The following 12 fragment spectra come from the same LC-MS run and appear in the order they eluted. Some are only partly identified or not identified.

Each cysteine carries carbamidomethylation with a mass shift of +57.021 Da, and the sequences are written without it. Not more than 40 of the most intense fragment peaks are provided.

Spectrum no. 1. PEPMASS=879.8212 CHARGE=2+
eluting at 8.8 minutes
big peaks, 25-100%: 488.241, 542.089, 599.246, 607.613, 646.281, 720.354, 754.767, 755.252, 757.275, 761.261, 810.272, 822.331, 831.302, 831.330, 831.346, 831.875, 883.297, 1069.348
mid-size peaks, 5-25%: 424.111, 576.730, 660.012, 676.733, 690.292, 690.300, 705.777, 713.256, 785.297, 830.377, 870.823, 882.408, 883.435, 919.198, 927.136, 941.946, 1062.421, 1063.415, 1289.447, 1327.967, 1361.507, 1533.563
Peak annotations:
| m/z | ion |
|---|---|
| 488.241 | y4 |
| 690.292 | y6 |
| 1062.421 | y10 |
| 883.297 | b8 |
| 1069.348 | b10 |
| 1361.507 | y13-H3PO4 |
| 599.246 | b6-H3PO4 |
| 785.297 | b8-H3PO4 |
| 870.823 | prec-H2O++ |
| 1063.415 | y10 isotope |
Call: KGNDS[Phospho]DGEGESDDPEK, probability 0.75

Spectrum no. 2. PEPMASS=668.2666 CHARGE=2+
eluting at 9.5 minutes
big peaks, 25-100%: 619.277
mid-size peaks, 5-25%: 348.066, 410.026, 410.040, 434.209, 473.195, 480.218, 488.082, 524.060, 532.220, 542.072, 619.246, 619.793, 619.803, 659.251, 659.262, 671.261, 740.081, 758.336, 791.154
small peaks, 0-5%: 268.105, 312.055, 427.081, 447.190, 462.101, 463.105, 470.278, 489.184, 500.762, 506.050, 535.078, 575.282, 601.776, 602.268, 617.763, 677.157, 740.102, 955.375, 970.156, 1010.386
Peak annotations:
| m/z | ion |
|---|---|
| 955.375 | y8 |
| 480.218 | b4 |
| 758.336 | y7-H3PO4 |
| 619.277 | prec-H3PO4++ |
| 659.262 | prec-H2O++ |
Call: HQDVPSQDDS[Phospho]K, probability 0.20 or HQDVPS[Phospho]QDDSK, probability 0.20
Same sequence; the site is what is uncertain.

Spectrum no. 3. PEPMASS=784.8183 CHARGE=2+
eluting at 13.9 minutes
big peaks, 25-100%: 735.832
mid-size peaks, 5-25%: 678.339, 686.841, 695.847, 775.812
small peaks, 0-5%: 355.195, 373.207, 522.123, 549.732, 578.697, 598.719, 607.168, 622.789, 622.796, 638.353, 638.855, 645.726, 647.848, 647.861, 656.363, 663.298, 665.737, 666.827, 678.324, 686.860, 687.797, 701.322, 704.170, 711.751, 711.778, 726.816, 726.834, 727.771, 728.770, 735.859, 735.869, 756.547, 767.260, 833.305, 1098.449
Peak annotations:
| m/z | ion |
|---|---|
| 373.207 | y3 |
| 701.322 | y11++ |
| 833.305 | b6 |
| 598.719 | b9++ |
| 711.778 | b11++ |
| 355.195 | y3-H2O |
| 638.353 | y6-H3PO4 |
| 1098.449 | b9-H3PO4 |
| 549.732 | b9-H3PO4++ |
| 735.832 | prec-H3PO4++ |
| 775.812 | prec-H2O++ |
Call: S[Phospho]RS[Phospho]VSRS[Phospho]PVPEK, probability 0.20 or S[Phospho]RSVS[Phospho]RS[Phospho]PVPEK, probability 0.15 or S[Phospho]RS[Phospho]VS[Phospho]RSPVPEK, probability 0.15
Same sequence; the site is what is uncertain.

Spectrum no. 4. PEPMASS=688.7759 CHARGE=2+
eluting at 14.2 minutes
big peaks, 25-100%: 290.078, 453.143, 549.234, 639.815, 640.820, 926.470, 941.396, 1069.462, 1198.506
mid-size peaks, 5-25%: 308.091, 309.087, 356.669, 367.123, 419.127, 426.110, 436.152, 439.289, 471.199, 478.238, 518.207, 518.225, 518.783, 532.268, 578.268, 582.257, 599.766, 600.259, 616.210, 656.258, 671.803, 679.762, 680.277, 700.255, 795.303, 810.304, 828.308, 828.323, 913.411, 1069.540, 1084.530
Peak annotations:
| m/z | ion |
|---|---|
| 308.091 | y2 |
| 436.152 | y3 |
| 549.234 | y4 |
| 700.255 | b6 |
| 828.308 | b7 |
| 941.396 | b8 |
| 471.199 | b8++ |
| 1069.462 | b9 |
| 1198.506 | b10 |
| 290.078 | y2-H2O |
| 419.127 | y3-NH3 |
| 453.143 | b4-NH3 |
| 810.304 | b7-H2O |
| 679.762 | prec-H2O++ |
Call: KSSS[Phospho]ETQIQEC, probability 0.45 or KSS[Phospho]SETQIQEC, probability 0.30 or KS[Phospho]SSETQIQEC, probability 0.25
Same sequence; the site is what is uncertain.

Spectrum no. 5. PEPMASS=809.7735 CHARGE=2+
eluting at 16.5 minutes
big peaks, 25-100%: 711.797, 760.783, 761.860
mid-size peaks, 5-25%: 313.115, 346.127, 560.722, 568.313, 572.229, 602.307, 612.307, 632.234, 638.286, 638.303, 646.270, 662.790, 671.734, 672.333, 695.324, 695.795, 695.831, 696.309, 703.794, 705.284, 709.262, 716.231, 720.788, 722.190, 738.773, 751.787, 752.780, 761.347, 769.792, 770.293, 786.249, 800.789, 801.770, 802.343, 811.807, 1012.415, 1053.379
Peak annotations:
| m/z | ion |
|---|---|
| 572.229 | b5-H3PO4 |
| 760.783 | prec-H3PO4++ |
Call: GRECS[Phospho]PTS[Phospho]S[Phospho]LER, probability 0.30 or GRECS[Phospho]PT[Phospho]SS[Phospho]LER, probability 0.15 or GRECS[Phospho]PT[Phospho]S[Phospho]SLER, probability 0.10
Same sequence; the site is what is uncertain.

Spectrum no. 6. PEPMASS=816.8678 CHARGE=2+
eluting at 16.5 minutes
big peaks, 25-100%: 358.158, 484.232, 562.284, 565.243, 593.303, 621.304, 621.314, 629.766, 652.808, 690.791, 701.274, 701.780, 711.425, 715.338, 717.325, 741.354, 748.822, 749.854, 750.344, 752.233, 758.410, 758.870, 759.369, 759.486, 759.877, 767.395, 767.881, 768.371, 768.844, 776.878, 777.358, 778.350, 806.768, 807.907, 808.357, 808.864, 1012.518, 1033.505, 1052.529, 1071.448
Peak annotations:
| m/z | ion |
|---|---|
| 562.284 | y6 |
| 758.410 | y8 |
| 484.232 | b5 |
| 621.304 | b6 |
| 1071.448 | b10 |
| 777.358 | b8-H3PO4 |
| 593.303 | a6 |
| 767.881 | prec-H3PO4++ |
| 808.357 | prec-NH3++ |
| 808.864 | prec-NH3++ isotope |
Call: PEGSLHS[Phospho]SPVGPSSSK, probability 0.25 or PEGSLHSS[Phospho]PVGPSSSK, probability 0.20
Same sequence; the site is what is uncertain.

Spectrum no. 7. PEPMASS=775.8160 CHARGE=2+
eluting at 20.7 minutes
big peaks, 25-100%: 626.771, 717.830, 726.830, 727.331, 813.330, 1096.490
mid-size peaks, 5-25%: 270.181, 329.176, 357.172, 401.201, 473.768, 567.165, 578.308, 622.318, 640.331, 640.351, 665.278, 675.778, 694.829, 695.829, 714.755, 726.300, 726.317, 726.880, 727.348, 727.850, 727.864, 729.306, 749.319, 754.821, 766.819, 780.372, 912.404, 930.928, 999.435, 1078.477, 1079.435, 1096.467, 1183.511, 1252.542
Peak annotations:
| m/z | ion |
|---|---|
| 726.300 | y6 |
| 813.330 | y7 |
| 912.404 | y8 |
| 999.435 | y9 |
| 1096.490 | y10 |
| 1078.477 | y10-H2O |
| 1252.542 | y12-H3PO4 |
| 626.771 | y12-H3PO4++ |
| 640.331 | b7-H3PO4 |
| 726.830 | prec-H3PO4++ |
| 766.819 | prec-H2O++ |
| 727.331 | prec-H3PO4++ isotope |
Call: SISS[Phospho]PSVSSETM[Oxidation]DK, probability 0.50 or SIS[Phospho]SPSVSSETM[Oxidation]DK, probability 0.35
Same sequence; the site is what is uncertain.

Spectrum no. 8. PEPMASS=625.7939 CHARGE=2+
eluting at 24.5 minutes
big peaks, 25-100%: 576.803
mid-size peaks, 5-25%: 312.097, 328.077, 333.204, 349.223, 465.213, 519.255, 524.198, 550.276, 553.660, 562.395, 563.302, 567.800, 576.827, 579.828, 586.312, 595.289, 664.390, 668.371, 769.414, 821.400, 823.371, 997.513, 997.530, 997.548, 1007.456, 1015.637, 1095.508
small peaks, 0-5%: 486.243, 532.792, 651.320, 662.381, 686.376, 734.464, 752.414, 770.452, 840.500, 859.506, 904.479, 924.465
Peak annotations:
| m/z | ion |
|---|---|
| 550.276 | b4 |
| 651.320 | b5 |
| 1095.508 | b9 |
| 668.371 | b6-H3PO4 |
| 769.414 | b7-H3PO4 |
| 997.530 | b9-H3PO4 |
| 576.803 | prec-H3PO4++ |
Call: LRLS[Phospho]TDTVEH, probability 0.65 or LRLSTDT[Phospho]VEH, probability 0.25 or LRLST[Phospho]DTVEH, probability 0.05
Same sequence; the site is what is uncertain.

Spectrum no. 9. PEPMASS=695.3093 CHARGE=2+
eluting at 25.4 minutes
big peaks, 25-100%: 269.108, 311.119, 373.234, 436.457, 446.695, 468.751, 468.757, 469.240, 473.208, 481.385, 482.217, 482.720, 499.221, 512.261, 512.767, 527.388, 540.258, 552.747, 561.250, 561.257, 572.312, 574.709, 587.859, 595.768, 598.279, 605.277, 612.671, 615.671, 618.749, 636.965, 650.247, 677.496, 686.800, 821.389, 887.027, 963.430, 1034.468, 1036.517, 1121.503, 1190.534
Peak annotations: no assignments
Call: unassigned

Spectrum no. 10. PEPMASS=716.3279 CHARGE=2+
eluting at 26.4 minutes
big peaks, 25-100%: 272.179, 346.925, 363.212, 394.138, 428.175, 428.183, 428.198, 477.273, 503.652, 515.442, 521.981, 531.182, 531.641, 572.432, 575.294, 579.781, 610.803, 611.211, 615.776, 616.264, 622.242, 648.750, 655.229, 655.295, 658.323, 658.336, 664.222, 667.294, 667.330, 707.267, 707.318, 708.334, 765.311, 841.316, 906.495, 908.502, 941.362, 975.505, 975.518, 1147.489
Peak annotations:
| m/z | ion |
|---|---|
| 906.495 | y8 |
| 975.518 | y9-H3PO4 |
| 575.294 | y11-H3PO4++ |
| 615.776 | y11-NH3++ |
| 428.175 | b5-H3PO4 |
| 667.330 | prec-H3PO4++ |
| 707.318 | prec-H2O++ |
Call: PSSSS[Phospho]PVAYVETK, probability 0.65 or PSSS[Phospho]SPVAYVETK, probability 0.10 or PSS[Phospho]SSPVAYVETK, probability 0.10
Same sequence; the site is what is uncertain.

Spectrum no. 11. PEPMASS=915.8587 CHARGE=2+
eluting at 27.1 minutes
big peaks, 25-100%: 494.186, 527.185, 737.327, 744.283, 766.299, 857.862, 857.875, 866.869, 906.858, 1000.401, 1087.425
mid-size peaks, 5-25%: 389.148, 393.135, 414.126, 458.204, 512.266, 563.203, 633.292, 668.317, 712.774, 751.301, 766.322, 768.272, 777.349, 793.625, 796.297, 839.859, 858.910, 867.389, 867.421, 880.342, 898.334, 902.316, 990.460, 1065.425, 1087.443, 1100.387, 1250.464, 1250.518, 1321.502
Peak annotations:
| m/z | ion |
|---|---|
| 512.266 | y4 |
| 766.299 | y6 |
| 1000.401 | y8 |
| 1087.425 | y9 |
| 712.774 | y12++ |
| 494.186 | b4 |
| 744.283 | b6 |
| 1065.425 | b9 |
| 668.317 | y6-H3PO4 |
| 389.148 | b3-H2O |
| 563.203 | b5-H2O |
| 768.272 | b13-H2O++ |
| 866.869 | prec-H3PO4++ |
| 906.858 | prec-H2O++ |
Call: ENYSSYSSFSS[Phospho]PHMK, probability 0.65 or ENYSSYSSFS[Phospho]SPHMK, probability 0.05
Same sequence; the site is what is uncertain.

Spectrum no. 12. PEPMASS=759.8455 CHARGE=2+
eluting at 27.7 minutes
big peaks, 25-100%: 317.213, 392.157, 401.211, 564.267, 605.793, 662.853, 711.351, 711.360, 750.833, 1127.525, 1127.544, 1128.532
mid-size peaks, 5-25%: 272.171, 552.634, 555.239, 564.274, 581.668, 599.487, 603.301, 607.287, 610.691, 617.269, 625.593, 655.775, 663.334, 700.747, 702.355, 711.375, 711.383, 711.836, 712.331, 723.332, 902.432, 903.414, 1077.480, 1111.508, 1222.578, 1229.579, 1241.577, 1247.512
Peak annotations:
| m/z | ion |
|---|---|
| 272.171 | y2 |
| 401.211 | y3 |
| 902.432 | y8 |
| 1127.525 | y10 |
| 564.267 | y10++ |
| 392.157 | b3 |
| 617.269 | b5 |
| 1247.512 | b11 |
| 605.793 | y11-H3PO4++ |
| 750.833 | prec-H2O++ |
| 1128.532 | y10 isotope |
Call: PLT[Phospho]PQGDELSEPR, probability 0.45

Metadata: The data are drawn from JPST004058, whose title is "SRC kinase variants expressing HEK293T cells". This sample is of Homo sapiens origin. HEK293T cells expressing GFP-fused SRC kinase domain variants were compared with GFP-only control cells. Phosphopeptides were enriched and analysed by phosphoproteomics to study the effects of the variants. Protein cleavage by trypsin.